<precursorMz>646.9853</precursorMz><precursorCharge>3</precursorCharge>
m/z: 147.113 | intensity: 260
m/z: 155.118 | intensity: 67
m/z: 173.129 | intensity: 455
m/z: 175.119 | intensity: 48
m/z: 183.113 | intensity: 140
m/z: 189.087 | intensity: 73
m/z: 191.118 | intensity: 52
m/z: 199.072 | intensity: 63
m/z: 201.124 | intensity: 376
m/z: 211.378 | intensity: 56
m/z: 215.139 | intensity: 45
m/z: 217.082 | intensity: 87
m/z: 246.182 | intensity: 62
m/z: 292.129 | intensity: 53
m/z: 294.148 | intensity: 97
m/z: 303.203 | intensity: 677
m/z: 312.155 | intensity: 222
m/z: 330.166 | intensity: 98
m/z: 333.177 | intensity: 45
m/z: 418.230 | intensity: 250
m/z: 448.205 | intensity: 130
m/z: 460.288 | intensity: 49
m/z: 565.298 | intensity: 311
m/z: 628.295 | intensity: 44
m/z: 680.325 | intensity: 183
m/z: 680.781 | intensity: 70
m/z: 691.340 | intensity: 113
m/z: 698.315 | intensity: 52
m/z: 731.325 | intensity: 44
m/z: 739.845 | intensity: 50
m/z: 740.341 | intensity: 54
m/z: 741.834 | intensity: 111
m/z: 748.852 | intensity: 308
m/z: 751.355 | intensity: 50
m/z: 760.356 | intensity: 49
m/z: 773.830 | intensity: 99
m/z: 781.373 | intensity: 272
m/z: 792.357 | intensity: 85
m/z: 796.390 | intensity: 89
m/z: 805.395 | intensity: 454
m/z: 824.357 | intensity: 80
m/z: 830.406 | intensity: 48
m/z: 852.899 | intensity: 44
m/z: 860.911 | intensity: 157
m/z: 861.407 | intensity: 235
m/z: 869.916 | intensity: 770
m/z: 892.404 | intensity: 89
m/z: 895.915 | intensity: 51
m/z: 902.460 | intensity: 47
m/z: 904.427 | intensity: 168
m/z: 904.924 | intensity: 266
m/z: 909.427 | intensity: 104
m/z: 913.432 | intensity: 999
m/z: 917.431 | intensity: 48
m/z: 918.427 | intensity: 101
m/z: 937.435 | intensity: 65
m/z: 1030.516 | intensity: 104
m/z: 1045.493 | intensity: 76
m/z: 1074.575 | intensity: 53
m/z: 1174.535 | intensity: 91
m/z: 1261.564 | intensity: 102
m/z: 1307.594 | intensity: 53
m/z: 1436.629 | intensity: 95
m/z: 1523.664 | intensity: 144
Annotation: 147.113 (y1 +K), 246.182 (y2 +V), 303.203 (y3 +G), 418.230 (y4 +N(+0.98)), 565.298 (y5 +F), 680.325 (y6 +D), 781.373 (y7 +T), 909.427 (y8 +Q), 691.340 (y12^2+), 748.852 (y13^2+ +D), 805.395 (y14^2+ +I), 869.916 (y15^2+ +E), 913.432 (y16^2+ +S), 201.124 (b2 +LS), 330.166 (b3 +E), 902.460 (b8), 1030.516 (b9 +Q), 892.404 (y8-NH3), 739.845 (y13-H2O^2+), 740.341 (y13-NH3^2+), 796.390 (y14-H2O^2+), 860.911 (y15-H2O^2+), 861.407 (y15-NH3^2+), 904.427 (y16-H2O^2+), 904.924 (y16-NH3^2+), 183.113 (b2-H2O), 312.155 (b3-H2O), 173.129 (a2), 189.087 (internal TS), 199.072 (internal SE-H2O), 217.082 (internal SE)
Candidate: LSEIDRTSQQTDFN(+0.98)GVK
Probability: 0.99
Calculated monoisotopic mass: 1937.9330 Da
Intensity explained: 77%
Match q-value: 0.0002
From protein: Flagellin (fliC, Q0JYN2)
Measured neutral mass: 1937.934 Da

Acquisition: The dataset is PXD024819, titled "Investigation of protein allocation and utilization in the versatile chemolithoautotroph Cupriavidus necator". Sampled organism(s): Cupriavidus necator H16. Conditions of this sample: strain: H16 (DSM 428); genome: GCA_000009285.2; material: whole cells; setting: chemostat steady state; medium: minimal medium, ammonium limitation (fructose carbon source); dilution rate: 0.20 per hour. Protein digestion was performed with trypsin. Note that the data were acquired on Q Exactive HF with HCD fragmentation.